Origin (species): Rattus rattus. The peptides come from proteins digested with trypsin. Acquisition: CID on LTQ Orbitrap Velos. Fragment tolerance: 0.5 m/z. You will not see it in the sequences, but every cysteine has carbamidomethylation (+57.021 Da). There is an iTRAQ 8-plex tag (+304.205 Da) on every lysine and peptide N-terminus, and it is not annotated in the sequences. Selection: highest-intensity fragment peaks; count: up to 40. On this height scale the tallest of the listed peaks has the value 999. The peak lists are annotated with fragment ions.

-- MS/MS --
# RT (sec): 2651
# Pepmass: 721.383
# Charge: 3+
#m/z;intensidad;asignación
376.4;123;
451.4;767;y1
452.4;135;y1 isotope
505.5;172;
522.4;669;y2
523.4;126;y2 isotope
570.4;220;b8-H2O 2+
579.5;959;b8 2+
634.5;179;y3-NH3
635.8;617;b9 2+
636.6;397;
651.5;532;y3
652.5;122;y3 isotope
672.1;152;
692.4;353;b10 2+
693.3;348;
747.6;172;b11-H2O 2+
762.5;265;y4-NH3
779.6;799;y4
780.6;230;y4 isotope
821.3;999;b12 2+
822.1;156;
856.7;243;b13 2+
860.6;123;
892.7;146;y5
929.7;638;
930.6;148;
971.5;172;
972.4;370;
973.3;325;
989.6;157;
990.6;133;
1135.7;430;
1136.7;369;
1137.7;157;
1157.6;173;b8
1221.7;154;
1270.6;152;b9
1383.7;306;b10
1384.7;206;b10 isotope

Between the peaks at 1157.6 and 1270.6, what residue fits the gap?
The match is leucine or isoleucine (L/I): gap 113.0, residue mass 113.1.

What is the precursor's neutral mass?
Take the m/z, subtract 1.00728, multiply what remains by 3, and you get 2161.127 Da.

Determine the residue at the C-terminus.
K = lysine.

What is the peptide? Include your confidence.
#1 DVM[Oxidation]EGSAM[Oxidation]LIQEAK (99%)